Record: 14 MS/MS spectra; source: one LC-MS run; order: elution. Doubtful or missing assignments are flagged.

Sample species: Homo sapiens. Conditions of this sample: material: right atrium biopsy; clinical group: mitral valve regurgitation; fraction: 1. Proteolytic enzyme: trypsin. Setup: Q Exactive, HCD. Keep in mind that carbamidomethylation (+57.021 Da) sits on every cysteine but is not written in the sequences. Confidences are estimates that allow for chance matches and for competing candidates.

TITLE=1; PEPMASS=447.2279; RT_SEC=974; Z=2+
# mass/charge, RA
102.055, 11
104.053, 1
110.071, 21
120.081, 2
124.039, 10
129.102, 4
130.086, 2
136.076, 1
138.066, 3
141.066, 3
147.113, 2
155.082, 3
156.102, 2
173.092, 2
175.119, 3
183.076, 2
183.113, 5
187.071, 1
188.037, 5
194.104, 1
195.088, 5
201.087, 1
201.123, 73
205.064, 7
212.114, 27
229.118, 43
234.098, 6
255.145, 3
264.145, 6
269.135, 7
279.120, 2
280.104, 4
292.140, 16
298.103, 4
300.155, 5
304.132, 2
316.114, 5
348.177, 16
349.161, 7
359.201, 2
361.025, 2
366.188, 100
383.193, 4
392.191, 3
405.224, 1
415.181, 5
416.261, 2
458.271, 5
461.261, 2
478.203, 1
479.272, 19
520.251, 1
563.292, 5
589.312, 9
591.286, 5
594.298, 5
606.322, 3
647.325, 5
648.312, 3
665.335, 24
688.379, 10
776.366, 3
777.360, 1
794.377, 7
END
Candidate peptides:
1. GM(ox)VMVSPR via the M+1 peak (55%)
2. VEYAQQR (15%)
Peak assignments under the best match:
688.379  y6
589.312  y5
205.064  b2
458.271  y4
141.066  b2-CH4SO
255.145  y2-NH3
175.119  y1
359.201  y3
304.132  b3
104.053  imm. M

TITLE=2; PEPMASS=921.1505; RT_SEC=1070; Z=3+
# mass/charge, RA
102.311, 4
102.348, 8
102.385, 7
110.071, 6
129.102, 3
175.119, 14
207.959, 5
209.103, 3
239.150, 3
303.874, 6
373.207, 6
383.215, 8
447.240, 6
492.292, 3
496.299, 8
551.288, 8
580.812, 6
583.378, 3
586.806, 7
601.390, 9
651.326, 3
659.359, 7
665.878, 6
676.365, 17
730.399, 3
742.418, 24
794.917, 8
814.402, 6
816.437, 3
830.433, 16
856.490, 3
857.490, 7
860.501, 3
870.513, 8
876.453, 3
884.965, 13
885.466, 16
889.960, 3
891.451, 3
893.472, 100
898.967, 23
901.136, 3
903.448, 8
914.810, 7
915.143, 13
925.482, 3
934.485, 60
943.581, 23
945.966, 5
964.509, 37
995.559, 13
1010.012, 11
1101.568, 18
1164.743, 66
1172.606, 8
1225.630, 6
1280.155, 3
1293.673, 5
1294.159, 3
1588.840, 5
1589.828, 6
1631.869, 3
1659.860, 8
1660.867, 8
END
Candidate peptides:
1. VRVSKGDKPVTYEEAHAPHYIAHR via the M+1 peak (99%)
Mods: none; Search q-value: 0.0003
Peak assignments:
893.472  y7
934.485  b17^2
964.509  y8
742.418  b7
898.967  b16^2
1101.568  y9
830.433  b15^2
175.119  y1
915.143  precursor-NH3^3
1010.012  y17^2
1660.867  b15 iso1
551.288  y9^2
496.299  y4
870.513  b8
794.917  b14^2
383.215  y3
1659.860  b15
1172.606  y10
586.806  y10^2
914.810  precursor-H2O^3
659.359  y5
110.071  imm. H
447.240  y7^2
665.878  b12^2
945.966  y16^2
1588.840  b14
1293.673  b23^2
209.103  internal AH
239.150  b2-NH3
876.453  y7-NH3
730.399  b13^2
889.960  b16-H2O^2
925.482  b17-H2O^2
651.326  y11^2
1631.869  a15

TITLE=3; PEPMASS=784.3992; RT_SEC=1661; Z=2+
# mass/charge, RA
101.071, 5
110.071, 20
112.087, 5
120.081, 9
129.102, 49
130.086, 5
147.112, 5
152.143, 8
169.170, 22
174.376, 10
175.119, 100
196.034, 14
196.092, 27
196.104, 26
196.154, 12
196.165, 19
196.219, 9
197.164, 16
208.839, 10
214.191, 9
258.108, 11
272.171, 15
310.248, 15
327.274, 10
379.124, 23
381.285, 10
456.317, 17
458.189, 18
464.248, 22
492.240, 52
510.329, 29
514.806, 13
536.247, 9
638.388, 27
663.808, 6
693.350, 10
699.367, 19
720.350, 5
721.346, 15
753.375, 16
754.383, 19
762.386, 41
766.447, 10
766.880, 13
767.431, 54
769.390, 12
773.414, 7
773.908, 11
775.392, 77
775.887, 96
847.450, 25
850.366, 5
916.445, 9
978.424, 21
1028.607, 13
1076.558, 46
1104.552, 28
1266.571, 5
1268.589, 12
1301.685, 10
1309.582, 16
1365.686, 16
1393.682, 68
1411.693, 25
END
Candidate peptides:
1. KLAEQELIETSER + a sodium ion in place of a proton (+21.982 Da) (site open) (90%)
Peak assignments:
175.119  y1
775.887  precursor-NH3^2
775.392  precursor-H2O^2
1393.682  b12
492.240  y4
1076.558  b9
1104.552  y9
847.450  y7
464.248  b4
1309.582  y11-NH3
1365.686  a12
721.346  b6
258.108  internal QE
693.350  a6
214.191  a2
663.808  y11^2
720.350  y12^2
101.071  imm. Q
112.087  imm. R-NH3

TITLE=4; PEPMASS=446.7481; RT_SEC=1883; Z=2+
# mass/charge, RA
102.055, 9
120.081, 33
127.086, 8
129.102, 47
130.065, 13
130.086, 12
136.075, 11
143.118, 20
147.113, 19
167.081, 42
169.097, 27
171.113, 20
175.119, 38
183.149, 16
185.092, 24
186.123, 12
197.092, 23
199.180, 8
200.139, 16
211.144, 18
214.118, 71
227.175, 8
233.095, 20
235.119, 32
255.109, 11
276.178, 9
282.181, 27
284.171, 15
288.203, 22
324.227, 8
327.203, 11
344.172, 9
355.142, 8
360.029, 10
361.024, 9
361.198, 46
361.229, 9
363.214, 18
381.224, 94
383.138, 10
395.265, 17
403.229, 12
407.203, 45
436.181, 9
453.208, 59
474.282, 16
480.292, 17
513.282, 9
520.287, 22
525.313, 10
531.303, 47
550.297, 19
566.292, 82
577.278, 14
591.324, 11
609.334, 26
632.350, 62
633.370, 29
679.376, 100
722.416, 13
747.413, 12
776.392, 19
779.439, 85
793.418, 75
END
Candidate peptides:
1. VNLLYS(fo)R (90%)
Mods: formylation on S6; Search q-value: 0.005
Peak assignments:
679.376  y5
566.292  y4
793.418  y6
214.118  b2
453.208  y3
175.119  y1
197.092  b2-NH3
776.392  y6-NH3
186.123  a2
327.203  b3
136.075  imm. Y
436.181  y3-NH3

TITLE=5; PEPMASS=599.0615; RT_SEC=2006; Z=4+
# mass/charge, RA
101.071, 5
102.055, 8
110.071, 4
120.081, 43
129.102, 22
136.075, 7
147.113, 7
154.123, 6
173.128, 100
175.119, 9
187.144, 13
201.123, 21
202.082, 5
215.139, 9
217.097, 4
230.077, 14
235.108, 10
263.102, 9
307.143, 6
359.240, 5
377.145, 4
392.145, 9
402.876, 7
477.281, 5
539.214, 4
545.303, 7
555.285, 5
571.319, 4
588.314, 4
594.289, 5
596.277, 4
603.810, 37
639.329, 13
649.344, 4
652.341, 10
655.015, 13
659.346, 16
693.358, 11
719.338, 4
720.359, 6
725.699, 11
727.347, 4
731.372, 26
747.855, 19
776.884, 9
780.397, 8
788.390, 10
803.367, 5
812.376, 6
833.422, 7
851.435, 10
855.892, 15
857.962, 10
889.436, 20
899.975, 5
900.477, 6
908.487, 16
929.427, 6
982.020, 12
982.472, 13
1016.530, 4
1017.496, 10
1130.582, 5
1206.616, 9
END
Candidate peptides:
1. SLNDFTTQRAKLQTENGELAR via the M+1 peak (99%)
Mods: none; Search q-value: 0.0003
Peak assignments:
173.128  a2
120.081  imm. F
731.372  y19^3
201.123  b2
889.436  y8
659.346  y6
908.487  y16^2
230.077  internal ND
655.015  y17^3
982.020  y17^2
693.358  y18^3
788.390  y7
1017.496  y9
857.962  y15^2
235.108  internal DF-CO
175.119  y1
263.102  internal DF
102.055  imm. E
545.303  y5
900.477  y16-NH3^2 iso1
1130.582  y10
202.082  internal ND-CO
359.240  y3
899.975  y16-NH3^2
101.071  imm. Q
377.145  internal NDF

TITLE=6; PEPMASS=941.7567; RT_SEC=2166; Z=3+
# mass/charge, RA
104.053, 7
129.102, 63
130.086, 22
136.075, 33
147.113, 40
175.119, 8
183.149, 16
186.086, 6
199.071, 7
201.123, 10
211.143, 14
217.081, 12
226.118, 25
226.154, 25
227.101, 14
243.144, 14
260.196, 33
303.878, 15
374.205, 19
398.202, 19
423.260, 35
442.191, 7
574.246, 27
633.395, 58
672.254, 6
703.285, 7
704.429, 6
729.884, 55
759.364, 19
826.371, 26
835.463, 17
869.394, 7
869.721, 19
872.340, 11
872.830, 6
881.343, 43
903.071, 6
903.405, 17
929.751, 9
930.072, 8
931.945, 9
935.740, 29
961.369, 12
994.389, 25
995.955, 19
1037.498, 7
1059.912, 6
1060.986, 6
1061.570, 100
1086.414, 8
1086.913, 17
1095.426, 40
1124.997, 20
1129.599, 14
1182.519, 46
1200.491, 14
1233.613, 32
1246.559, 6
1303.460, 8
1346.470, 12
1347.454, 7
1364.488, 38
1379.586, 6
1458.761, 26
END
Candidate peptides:
1. DTNKDEEECNEPKGDPEMAPIYLK via the M+1 peak (99%)
Mods: only the fixed ones; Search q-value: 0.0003
Peak assignments:
1061.570  y9
129.102  y1-H2O
633.395  y5
729.884  y13^2
1182.519  y20^2
881.343  b15^2
1095.426  b19^2
147.113  y1
1364.488  b11
423.260  y3
260.196  y2
136.075  imm. Y
1233.613  y11
935.740  precursor-NH3^3
574.246  b5
1458.761  y13
226.154  internal PK
994.389  b17^2
130.086  y1-NH3
1124.997  y19^2
374.205  internal PIY
398.202  internal PKGD
995.955  y17^2
869.721  y22^3 iso1
903.405  y23^3 iso1
835.463  y7
1086.913  b19-NH3^2
183.149  internal PI-CO
1200.491  b21^2
227.101  internal EP
243.144  internal NK
211.143  internal PI
217.081  b2
1346.470  b11-H2O
961.369  b8
872.340  b15-H2O^2
1086.414  b19-H2O^2
199.071  b2-H2O
869.394  y22^3
1347.454  b11-NH3
703.285  b6
104.053  imm. M
442.191  b4-NH3
704.429  y6
872.830  b15-NH3^2
1059.912  b18^2
903.071  y23^3
1246.559  y21^2

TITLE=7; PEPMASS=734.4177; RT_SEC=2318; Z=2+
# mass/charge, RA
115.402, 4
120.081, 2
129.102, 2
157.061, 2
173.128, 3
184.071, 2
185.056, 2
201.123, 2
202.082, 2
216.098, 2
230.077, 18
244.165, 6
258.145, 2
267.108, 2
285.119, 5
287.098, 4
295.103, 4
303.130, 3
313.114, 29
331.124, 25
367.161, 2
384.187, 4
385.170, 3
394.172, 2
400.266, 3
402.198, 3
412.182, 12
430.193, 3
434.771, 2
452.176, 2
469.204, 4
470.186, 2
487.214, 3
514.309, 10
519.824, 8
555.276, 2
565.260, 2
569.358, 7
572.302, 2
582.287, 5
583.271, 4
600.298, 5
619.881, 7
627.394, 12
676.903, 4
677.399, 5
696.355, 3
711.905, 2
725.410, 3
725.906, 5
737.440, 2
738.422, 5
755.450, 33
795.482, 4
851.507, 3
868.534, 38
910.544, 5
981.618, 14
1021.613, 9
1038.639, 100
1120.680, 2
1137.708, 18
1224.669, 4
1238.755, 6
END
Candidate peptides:
1. N(deam)NTVGLIQLNRPK (65%)
2. NN(deam)TVGLIQLNRPK (35%)
Peak assignments under the best match:
1038.639  y9
868.534  y7
755.450  y6
313.114  b3-H2O
331.124  b3
1137.708  y10
230.077  b2
981.618  y8
627.394  y5
412.182  b4-H2O
514.309  y4
1021.613  y9-NH3
519.824  y9^2
569.358  y10^2
619.881  y11^2
244.165  y2
1238.755  y11
600.298  b6
725.906  precursor-NH3^2
738.422  y6-NH3
677.399  y12^2 iso1
582.287  b6-H2O
469.204  b5-H2O
676.903  y12^2
583.271  b6-NH3
1224.669  b11
487.214  b5
173.128  internal TV-CO
400.266  y3
303.130  a3
725.410  precursor-H2O^2
851.507  y7-NH3
696.355  b7-NH3
402.198  a4
430.193  b4
129.102  y1-H2O
201.123  internal TV
470.186  b5-NH3
434.771  y7^2
572.302  a6
258.145  internal TVG
202.082  a2
216.098  internal NT
1120.680  y10-NH3

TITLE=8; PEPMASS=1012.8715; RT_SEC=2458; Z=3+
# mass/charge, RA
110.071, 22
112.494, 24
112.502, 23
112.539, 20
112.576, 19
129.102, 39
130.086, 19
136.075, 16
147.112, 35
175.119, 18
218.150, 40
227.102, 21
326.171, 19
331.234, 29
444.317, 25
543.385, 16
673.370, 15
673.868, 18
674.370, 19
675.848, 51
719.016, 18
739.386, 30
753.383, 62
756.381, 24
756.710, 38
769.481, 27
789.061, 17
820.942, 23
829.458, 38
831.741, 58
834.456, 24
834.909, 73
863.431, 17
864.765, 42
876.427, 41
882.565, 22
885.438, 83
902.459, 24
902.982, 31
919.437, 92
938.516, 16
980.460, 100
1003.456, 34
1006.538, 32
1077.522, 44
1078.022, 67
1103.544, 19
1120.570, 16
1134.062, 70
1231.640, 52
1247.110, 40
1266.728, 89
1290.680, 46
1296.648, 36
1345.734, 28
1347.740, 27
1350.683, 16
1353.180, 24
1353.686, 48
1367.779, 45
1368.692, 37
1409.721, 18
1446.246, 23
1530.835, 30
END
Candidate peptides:
1. LYREQGENIKHHYTPTADLPEVLLAK via the M+1 peak (99%)
Mods: none; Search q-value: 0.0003
Peak assignments:
1266.728  y12
885.438  b14^2
834.909  b13^2
1134.062  b19^2
1078.022  b18^2 iso1
753.383  b12^2
1231.640  b10
675.848  b11-H2O^2
1353.686  b23^2 iso1
1367.779  y13
1077.522  b18^2
876.427  b7
218.150  y2
1247.110  b21^2
129.102  y1-H2O
1368.692  b11
1296.648  b22^2
147.112  y1
1006.538  precursor-H2O^3
902.982  y16^2
1530.835  y14
331.234  y3
769.481  y7
444.317  y4
1353.180  b23^2
834.456  y15^2
882.565  y8
110.071  imm. H
227.102  internal PE
326.171  internal DLP
130.086  y1-NH3
1103.544  b9
1409.721  b24^2
543.385  y5
136.075  imm. Y
1350.683  b11-H2O

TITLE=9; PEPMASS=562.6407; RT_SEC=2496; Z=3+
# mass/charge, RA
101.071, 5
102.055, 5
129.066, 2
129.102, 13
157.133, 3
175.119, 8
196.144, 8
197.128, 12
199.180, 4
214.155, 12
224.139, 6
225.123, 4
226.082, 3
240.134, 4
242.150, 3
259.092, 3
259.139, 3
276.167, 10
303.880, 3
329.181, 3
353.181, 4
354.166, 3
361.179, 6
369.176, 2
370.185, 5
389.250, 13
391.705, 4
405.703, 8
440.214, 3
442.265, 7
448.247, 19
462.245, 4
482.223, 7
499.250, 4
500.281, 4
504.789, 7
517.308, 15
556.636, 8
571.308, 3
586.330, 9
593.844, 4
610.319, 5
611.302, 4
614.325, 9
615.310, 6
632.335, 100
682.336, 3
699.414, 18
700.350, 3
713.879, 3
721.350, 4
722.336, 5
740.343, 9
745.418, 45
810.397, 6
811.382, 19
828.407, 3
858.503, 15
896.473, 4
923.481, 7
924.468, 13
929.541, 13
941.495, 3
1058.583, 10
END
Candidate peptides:
1. QLEEKEALIS(fo)QLTR (90%)
Mods: formylation on S10; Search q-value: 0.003
Peak assignments:
632.335  y5
745.418  y6
811.382  b7-NH3
517.308  y4
858.503  y7
929.541  y8
924.468  b8-NH3
389.250  y3
214.155  a2
1058.583  y9
276.167  y2
740.343  b6-NH3
614.325  y5-H2O
175.119  y1
405.703  b7-H2O^2
556.636  precursor-H2O^3
442.265  internal KEAL
923.481  b8-H2O
482.223  b4-H2O
810.397  b7-H2O
615.310  y5-NH3
224.139  b2-H2O
101.071  a1
610.319  b5-H2O
102.055  imm. E
370.185  b6-H2O^2
593.844  y10^2
225.123  b2-NH3
462.245  b8-H2O^2
353.181  b3-H2O
500.281  y4-NH3
611.302  b5-NH3
354.166  b3-NH3
941.495  b8
259.139  y2-NH3
828.407  b7
242.150  b2
713.879  y12-H2O^2
259.092  internal EE
329.181  internal KEA

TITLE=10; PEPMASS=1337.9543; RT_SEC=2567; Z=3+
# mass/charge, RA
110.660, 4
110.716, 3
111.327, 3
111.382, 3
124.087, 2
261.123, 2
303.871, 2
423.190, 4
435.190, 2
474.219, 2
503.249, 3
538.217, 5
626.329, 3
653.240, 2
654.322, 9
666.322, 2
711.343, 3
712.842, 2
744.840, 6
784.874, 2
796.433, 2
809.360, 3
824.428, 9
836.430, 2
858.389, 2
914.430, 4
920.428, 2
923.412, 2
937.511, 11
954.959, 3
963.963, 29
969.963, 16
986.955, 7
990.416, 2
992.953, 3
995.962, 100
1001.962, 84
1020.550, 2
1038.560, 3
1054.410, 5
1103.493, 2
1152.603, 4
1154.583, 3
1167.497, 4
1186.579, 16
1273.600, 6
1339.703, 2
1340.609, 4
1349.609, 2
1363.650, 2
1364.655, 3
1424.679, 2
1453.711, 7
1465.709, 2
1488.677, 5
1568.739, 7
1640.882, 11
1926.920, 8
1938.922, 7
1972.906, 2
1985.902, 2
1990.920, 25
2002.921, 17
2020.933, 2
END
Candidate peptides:
1. FQDMMGHGSDYSLSEVLWVCANLFSDVQFKM(ox)SHK via the M+2 peak (60%)
2. QYGSEGRFTFTSHTPGDHQICLHSNSTRM(ox)ALFAGGK (15%)
Peak assignments under the best match:
963.963  y16^2
1926.920  y16
914.430  y15^2
954.959  y16-H2O^2
653.240  b5
1465.709  y12-NH3

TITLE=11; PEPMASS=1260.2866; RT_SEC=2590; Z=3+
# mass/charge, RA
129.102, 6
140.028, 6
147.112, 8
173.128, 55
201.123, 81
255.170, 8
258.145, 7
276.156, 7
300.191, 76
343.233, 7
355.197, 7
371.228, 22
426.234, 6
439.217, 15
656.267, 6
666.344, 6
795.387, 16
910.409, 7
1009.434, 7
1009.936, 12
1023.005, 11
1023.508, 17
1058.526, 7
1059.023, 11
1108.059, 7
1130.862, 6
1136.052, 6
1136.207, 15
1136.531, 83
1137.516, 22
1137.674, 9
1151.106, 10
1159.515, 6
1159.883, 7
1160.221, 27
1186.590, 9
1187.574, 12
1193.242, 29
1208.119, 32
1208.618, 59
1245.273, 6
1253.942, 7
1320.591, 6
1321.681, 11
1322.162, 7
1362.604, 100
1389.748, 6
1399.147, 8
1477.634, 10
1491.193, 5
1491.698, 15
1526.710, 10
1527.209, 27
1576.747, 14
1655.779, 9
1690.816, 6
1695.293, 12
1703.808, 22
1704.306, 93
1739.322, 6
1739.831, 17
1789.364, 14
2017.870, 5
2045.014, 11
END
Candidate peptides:
1. TVVAPSAVAGKRPPEPTTPWQEDPEPEDENLYEK via the M+2 peak (75%)
2. TVVAPSAVAGKRPPEPTTPWQ(deam)EDPEPEDENLYEK via the M+1 peak (15%)
Peak assignments under the best match:
1362.604  y11
1704.306  y30^2 iso1
201.123  b2
300.191  b3
1208.618  b23^2 iso1
173.128  a2
1208.119  b23^2
1527.209  y26^2 iso1
1160.221  y31^3 iso1
1703.808  y30^2
371.228  b4
1739.831  y31^2 iso1
795.387  y6
1491.698  y25^2 iso1
439.217  y3
1695.293  y30-NH3^2
1009.936  y16^2 iso1
1526.710  y26^2
1477.634  y12
1137.674  b12
147.112  y1
910.409  y7
1253.942  precursor-NH3^3
343.233  a4
276.156  y2
1009.434  y16^2
1159.883  y31^3
258.145  y2-H2O
355.197  internal VAPS
129.102  y1-H2O
1739.322  y31^2
666.344  y5
426.234  internal PSAVA
1320.591  y22^2
656.267  internal PWQED
1491.193  y25^2
2017.870  y16

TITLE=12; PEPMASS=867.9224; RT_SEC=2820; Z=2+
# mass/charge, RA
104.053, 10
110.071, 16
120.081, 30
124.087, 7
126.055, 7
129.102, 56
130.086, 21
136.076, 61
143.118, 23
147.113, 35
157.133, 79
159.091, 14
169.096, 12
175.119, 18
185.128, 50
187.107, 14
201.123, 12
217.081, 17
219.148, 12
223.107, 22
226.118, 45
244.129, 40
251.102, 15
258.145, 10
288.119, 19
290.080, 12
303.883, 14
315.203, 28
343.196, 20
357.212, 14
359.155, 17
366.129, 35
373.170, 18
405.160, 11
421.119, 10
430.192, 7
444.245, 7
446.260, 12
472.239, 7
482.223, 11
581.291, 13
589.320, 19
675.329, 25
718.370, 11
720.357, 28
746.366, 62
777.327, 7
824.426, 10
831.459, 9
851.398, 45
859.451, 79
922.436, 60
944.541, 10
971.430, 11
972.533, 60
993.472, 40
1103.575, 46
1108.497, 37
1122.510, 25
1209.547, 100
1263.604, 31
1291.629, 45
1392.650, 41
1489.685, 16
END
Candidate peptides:
1. VSGVECMIIANDAT(fo)VK (85%)
Mods: formylation on T14; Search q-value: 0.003
Peak assignments:
859.451  y8
746.366  y7
972.533  y9
129.102  y1-H2O
1103.575  y10
226.118  b3-H2O
1392.650  y12
244.129  b3
147.113  y1
1263.604  y11
315.203  a4
675.329  y6
130.086  y1-NH3
343.196  b4
373.170  internal SGVE
187.107  b2
357.212  y3-H2O
446.260  y4
169.096  b2-H2O
405.160  internal CMI
104.053  imm. M
421.119  internal ECM
472.239  b5
444.245  a5

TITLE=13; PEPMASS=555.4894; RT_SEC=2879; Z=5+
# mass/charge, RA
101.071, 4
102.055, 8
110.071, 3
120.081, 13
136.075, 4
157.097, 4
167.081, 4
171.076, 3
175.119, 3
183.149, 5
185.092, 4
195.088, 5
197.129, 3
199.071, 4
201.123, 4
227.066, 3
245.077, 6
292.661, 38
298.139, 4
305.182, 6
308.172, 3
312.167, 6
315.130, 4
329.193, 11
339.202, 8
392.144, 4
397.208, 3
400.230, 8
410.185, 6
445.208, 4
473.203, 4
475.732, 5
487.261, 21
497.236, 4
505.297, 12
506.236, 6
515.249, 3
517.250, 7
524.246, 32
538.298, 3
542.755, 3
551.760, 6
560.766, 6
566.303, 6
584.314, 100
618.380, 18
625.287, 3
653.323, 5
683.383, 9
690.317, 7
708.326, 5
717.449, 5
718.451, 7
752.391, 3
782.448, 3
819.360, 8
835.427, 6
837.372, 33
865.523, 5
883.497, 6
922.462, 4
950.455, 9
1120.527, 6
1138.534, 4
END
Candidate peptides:
1. HGLSEPSEITSPIQAQDVTVVPSAPGR via the M+1 peak (99%)
Mods: none; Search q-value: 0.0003
Peak assignments:
584.314  y6
292.661  y6^2
837.372  b8
524.246  b5
487.261  y5
329.193  y3
683.383  y7
950.455  b9
400.230  y4
102.055  imm. E
819.360  b8-H2O
339.202  internal PIQ
690.317  b7-H2O
517.250  b10-H2O^2
410.185  b8-H2O^2
1120.527  b11-H2O
566.303  y6-H2O
560.766  b11-H2O^2
883.497  y9
506.236  b5-H2O
312.167  y3-NH3
708.326  b7
653.323  internal PIQAQD
475.732  b9^2
195.088  b2
167.081  internal PS-H2O
185.092  internal PS
1138.534  b11
101.071  imm. Q
157.097  internal PS-CO
922.462  a9
315.130  internal AQD
201.123  internal LS
308.172  b3
197.129  internal VP
175.119  y1
110.071  imm. H
538.298  internal PIQAQ
782.448  y8

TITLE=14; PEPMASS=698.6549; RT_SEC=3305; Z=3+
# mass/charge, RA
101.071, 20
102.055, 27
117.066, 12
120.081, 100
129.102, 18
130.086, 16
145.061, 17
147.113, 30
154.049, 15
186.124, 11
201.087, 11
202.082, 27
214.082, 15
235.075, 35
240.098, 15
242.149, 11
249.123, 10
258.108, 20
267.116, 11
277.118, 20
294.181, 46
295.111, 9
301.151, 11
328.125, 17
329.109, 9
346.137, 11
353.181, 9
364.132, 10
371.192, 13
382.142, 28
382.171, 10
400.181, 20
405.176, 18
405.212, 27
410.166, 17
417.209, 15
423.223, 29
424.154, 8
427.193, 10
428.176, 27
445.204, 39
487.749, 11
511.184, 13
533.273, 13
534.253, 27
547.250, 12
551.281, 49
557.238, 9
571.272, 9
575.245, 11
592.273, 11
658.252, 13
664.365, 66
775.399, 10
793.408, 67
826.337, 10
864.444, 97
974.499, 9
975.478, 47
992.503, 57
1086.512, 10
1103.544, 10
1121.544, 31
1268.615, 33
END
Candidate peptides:
1. GSSNVFSM(ox)FEQAQ(deam)IQEFK (99%)
Mods: oxidation on M8 and deamidation on Q13; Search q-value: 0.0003
Peak assignments:
120.081  imm. F
864.444  y7
793.408  y6
664.365  y5
992.503  y8
551.281  y4
975.478  y8-NH3
294.181  y2
445.204  b5
235.075  internal SM(ox)
1268.615  y10
1121.544  y9
147.113  y1
423.223  y3
382.142  internal FSM(ox)
102.055  imm. E
428.176  b5-NH3
534.253  y4-NH3
405.212  y3-H2O
202.082  internal SN
258.108  internal EQ
277.118  internal FE
101.071  imm. Q
129.102  y1-H2O
405.176  internal FEQ
328.125  b4-H2O
145.061  b2
130.086  y1-NH3
214.082  b3-H2O
240.098  internal EQ-H2O
417.209  a5
511.184  internal SM(ox)FE
371.192  internal Q(deam)IQ
533.273  y4-H2O
117.066  a2
346.137  b4
267.116  internal M(ox)F-CO
487.749  y8-H2O^2
242.149  internal IQ
201.087  internal AQ(deam)
592.273  b6
575.245  b6-NH3
301.151  internal SNV
364.132  internal FSM(ox)-H2O
249.123  internal FE-CO
1103.544  y9-H2O
775.399  y6-H2O
826.337  b8
427.193  b5-H2O
974.499  y8-H2O
295.111  internal M(ox)F
329.109  b4-NH3
424.154  internal M(ox)FE